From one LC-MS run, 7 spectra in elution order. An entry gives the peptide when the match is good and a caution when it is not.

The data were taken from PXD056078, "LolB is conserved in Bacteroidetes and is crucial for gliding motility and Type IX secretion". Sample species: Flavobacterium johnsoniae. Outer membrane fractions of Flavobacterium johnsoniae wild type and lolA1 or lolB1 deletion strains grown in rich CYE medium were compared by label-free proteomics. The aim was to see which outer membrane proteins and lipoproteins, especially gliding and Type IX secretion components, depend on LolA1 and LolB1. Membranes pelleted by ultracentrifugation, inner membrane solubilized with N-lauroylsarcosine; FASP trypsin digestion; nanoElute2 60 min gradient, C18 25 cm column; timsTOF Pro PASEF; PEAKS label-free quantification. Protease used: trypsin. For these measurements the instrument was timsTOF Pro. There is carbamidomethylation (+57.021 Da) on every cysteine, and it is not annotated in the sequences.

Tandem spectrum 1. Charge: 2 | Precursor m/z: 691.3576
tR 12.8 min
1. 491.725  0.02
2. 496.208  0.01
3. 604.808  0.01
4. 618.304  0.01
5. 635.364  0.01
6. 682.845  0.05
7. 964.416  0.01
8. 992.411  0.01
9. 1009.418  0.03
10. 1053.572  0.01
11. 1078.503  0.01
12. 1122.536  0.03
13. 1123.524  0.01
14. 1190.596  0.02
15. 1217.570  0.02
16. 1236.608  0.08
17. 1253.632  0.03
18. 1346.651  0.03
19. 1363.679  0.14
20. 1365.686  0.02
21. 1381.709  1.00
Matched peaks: b8-H2O²⁺ (496.21), b10²⁺ (618.30), prec-NH3²⁺ (682.85), b8-NH3 (992.41), b8 (1009.42), y8 (1053.57), b9 (1122.54), b10-H2O (1217.57), y10-NH3 (1236.61), y10 (1253.63), prec (1381.71)
Best hit: QAEEEREHLLK (fair, 75%); alternatively another sequence or form (speculative, 25%)

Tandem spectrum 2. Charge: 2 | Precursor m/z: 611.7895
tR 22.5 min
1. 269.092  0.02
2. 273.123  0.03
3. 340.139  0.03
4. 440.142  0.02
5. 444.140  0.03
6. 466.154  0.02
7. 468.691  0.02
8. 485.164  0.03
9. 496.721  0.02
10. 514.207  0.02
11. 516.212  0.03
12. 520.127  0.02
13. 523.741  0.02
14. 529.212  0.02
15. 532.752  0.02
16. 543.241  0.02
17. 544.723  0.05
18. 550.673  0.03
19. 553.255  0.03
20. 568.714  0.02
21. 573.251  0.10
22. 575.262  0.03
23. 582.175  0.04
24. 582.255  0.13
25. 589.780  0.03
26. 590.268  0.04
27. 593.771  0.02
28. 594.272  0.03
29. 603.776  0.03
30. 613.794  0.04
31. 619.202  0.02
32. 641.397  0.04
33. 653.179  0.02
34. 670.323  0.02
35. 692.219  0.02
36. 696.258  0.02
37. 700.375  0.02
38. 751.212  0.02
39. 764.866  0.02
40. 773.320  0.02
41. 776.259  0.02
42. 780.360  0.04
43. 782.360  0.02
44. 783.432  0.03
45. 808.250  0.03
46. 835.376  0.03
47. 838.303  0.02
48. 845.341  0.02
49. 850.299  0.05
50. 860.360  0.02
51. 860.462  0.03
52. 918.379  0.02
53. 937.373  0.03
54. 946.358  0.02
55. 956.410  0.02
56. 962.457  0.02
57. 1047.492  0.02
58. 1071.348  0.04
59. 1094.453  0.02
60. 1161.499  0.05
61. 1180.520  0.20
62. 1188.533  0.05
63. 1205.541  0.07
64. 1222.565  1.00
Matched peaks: none
Best hit: unidentified

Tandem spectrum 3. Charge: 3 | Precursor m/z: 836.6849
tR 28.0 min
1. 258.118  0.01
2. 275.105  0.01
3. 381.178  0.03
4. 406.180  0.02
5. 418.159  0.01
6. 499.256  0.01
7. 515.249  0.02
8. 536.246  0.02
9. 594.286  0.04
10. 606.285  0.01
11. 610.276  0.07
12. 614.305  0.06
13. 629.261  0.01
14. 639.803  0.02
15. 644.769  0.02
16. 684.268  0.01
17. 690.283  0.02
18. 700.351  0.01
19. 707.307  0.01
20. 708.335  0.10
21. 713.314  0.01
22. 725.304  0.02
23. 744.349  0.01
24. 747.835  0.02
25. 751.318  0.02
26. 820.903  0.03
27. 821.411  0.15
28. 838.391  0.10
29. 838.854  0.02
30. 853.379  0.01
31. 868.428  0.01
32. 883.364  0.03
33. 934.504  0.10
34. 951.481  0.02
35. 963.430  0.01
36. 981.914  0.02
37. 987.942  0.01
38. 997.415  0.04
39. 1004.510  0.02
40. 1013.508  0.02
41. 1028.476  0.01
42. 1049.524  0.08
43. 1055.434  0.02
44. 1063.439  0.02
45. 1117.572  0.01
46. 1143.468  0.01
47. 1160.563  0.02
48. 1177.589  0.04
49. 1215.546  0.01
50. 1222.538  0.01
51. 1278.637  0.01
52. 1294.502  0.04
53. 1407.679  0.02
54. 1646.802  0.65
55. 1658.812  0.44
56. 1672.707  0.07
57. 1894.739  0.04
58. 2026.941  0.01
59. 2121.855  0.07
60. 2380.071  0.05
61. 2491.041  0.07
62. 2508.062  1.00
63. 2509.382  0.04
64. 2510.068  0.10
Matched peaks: b5 (515.25), b6 (614.31), b20²⁺ (981.91), y13 (1294.50), y19 (1894.74)
Best hit: GAEKEVEAAEEAPAAEAEAAPATEE plus a calcium ion in place of two protons (+37.947 Da), site not determined (tentative, 40%); alternatively another sequence or form (tentative, 60%)

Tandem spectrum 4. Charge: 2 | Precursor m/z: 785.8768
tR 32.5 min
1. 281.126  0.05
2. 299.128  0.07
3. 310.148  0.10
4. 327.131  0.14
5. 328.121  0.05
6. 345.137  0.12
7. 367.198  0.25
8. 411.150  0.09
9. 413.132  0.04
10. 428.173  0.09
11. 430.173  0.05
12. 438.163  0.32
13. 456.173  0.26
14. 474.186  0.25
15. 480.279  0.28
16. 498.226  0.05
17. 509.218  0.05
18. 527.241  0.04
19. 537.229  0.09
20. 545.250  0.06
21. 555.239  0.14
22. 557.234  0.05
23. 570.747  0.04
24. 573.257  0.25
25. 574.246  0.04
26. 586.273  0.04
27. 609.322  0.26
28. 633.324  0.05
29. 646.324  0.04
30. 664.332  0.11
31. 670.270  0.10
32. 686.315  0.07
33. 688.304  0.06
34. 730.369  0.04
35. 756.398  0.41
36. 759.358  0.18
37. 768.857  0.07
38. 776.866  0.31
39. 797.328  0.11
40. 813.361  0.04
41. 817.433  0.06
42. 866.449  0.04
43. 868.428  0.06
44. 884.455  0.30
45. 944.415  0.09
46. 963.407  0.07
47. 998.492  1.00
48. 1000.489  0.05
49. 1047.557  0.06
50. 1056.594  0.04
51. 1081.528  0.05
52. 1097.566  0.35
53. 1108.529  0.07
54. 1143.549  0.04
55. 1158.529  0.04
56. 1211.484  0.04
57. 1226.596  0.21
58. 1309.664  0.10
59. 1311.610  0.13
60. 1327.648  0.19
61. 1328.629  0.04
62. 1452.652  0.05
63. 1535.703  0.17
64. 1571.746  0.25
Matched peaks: b3-H2O (327.13), b3 (345.14), y3 (367.20), b4-H2O (456.17), b4 (474.19), y4 (480.28), b5-H2O (555.24), b5 (573.26), y5 (609.32), y11²⁺ (664.33), b6-NH3 (670.27), y6 (756.40), prec-H2O²⁺ (776.87), b7-H2O (797.33), y7-H2O (866.45), y7 (884.46), b8-H2O (944.42), y8 (998.49), y9 (1097.57), y10 (1226.60), y11-H2O (1309.66), y11 (1327.65)
Best hit: ENTEVNQFELGYK (firm, 99%)

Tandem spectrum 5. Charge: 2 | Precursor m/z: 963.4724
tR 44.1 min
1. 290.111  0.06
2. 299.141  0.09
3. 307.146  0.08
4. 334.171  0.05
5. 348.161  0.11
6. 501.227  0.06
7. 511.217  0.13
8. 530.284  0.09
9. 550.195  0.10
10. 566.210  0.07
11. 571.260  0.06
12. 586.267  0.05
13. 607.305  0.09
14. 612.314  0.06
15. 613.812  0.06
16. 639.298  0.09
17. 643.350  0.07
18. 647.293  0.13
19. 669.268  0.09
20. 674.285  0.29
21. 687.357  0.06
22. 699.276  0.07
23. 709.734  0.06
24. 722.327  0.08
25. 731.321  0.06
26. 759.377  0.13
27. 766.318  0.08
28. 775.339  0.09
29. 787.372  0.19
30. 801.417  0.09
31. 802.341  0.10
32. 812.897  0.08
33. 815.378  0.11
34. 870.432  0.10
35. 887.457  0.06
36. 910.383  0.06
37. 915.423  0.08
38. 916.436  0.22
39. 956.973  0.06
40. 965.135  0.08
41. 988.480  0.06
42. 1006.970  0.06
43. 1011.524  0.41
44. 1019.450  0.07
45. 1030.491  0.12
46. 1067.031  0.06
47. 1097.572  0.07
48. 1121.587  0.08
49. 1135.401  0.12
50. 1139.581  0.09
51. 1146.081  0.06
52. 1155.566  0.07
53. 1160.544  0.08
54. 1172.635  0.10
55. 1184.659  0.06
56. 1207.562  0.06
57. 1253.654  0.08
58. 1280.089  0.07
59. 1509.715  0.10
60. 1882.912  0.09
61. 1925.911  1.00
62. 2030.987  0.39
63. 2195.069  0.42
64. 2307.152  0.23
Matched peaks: b3 (348.16), b4 (511.22), b5 (674.29), a6 (759.38), b6 (787.37), b7 (915.42), y8 (1011.52), y9-H2O (1121.59), y9 (1139.58)
Best hit: SPYYYLQPNDYIYVK (fair, 80%); alternatively another sequence or form (speculative, 20%)

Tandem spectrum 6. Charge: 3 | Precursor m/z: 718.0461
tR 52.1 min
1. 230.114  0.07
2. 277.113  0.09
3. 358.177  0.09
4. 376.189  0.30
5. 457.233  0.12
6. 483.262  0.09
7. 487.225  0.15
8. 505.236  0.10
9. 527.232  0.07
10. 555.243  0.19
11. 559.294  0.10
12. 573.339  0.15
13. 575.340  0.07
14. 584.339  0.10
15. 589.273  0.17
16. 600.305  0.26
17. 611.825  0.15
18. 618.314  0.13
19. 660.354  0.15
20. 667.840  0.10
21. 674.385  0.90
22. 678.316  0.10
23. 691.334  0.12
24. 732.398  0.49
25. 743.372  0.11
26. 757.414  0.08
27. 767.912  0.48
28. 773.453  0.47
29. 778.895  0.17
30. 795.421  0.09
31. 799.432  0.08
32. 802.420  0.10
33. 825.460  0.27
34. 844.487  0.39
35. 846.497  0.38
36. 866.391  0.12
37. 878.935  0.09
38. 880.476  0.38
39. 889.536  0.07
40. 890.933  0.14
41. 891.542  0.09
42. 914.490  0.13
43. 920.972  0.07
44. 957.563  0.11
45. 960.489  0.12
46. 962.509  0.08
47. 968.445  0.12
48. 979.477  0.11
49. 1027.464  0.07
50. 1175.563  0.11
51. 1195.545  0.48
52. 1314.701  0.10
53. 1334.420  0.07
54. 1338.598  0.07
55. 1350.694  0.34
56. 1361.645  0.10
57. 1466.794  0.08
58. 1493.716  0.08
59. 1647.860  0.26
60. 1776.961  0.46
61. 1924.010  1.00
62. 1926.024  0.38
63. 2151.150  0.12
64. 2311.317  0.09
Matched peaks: int. TQ (230.11), b3-H2O (358.18), b3 (376.19), b4-H2O (487.23), b4 (505.24), y5 (573.34), b5-H2O (600.31), y11²⁺ (611.83), b5 (618.31), y6 (674.39), y13²⁺ (732.40), y14²⁺ (767.91), y7 (773.45), b7 (802.42), y8 (844.49), y16-NH3²⁺ (880.48), y9 (957.56), y17²⁺ (962.51), b10 (1195.55), y12 (1350.69), b12-H2O (1361.65), y16 (1776.96), y17 (1924.01)
Best hit: EVFEIALQNEIAVTQAINK + a sodium ion in place of a proton (+21.982 Da) (site open) (good, 90%)

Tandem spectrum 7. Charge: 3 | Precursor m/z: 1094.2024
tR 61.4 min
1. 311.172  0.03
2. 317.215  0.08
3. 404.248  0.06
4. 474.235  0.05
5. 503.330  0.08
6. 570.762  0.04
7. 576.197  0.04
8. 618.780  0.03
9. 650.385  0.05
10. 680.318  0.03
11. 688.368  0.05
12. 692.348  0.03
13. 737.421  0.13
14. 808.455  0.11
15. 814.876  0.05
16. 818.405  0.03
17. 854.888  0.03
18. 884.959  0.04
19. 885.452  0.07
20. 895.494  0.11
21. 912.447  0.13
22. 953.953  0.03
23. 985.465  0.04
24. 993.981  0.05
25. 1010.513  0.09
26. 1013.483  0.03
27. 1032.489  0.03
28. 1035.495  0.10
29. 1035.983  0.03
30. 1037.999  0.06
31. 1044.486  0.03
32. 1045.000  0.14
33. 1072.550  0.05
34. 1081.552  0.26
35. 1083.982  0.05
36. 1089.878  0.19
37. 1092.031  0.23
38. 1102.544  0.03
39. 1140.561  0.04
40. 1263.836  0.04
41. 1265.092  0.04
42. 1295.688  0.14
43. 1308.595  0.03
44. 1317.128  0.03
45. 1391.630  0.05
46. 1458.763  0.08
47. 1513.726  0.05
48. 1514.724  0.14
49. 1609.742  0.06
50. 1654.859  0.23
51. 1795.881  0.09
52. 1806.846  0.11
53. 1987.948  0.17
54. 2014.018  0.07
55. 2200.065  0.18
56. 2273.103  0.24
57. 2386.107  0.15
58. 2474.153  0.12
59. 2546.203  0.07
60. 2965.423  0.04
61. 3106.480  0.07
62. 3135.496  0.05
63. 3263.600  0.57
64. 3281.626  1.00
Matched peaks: int. VNP (311.17), y3 (317.22), y4 (404.25), int. NPVY (474.24), y6 (650.39), y7 (737.42), y8 (808.46), y17²⁺ (884.96), y9 (895.49), y10 (1010.51), y11 (1081.55), b21-NH3²⁺ (1092.03), y13 (1295.69), y14 (1458.76), y16 (1654.86), b21 (2200.07), b23 (2386.11)
Best hit: DMN[-17.0265]AGSVHTLIM[+15.9949]SGVNPVYTLADSASFVSGLK (speculative, 20%); alternatively DMNAGSVHTLIM[+15.9949]SGVN[-17.0265]PVYTLADSASFVSGLK (speculative, 5%); alternatively another sequence or form (fair, 75%)
The doubt is over which residue is modified.